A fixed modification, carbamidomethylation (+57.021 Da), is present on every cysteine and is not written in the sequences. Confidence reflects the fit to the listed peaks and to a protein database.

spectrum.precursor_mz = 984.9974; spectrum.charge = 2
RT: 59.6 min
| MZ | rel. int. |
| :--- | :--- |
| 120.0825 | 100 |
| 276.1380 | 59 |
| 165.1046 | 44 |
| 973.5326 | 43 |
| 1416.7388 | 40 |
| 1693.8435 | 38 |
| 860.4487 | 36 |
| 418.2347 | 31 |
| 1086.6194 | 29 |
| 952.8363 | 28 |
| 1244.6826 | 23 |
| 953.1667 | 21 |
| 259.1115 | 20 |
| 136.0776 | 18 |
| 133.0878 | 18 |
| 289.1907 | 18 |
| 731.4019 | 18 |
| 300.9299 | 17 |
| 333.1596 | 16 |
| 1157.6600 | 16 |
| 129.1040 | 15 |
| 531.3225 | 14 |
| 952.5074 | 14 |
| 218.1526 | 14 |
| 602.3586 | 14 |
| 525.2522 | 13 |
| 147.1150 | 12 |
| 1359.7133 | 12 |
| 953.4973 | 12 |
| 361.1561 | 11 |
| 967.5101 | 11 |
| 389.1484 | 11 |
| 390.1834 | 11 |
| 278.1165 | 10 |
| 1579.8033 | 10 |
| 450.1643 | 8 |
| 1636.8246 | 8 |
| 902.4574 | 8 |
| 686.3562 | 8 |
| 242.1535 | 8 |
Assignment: FQGGYGDSALLEEAIEAAK, probability 99%
Modifications: none | Chemical formula: C87H133N21O31 | Bonds covered: 17 of 18 | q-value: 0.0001 | Residues whose order the peaks leave open: F1-Q2
Peak assignments: [(120.0825, "F immonium"), (276.1380, "b2"), (973.5326, "y9"), (1416.7388, "y14"), (1693.8435, "y17"), (860.4487, "y8"), (418.2347, "y4"), (1086.6194, "y10"), (1244.6826, "y12"), (259.1115, "b2-NH3"), (136.0776, "Y immonium"), (289.1907, "y3"), (731.4019, "y7"), (333.1596, "b3"), (1157.6600, "y11"), (129.1040, "y1-H2O"), (531.3225, "y5"), (218.1526, "y2"), (602.3586, "y6"), (147.1150, "y1"), (1359.7133, "y13"), (390.1834, "b4"), (278.1165, "internal GGY"), (1579.8033, "y15"), (1636.8246, "y16"), (902.4574, "y18-H2O^2")]

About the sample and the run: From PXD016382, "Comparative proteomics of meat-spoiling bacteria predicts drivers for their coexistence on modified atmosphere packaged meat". enzyme=trypsin. Mass spectrometer: Q Exactive HF-X. Fragmentation method: HCD.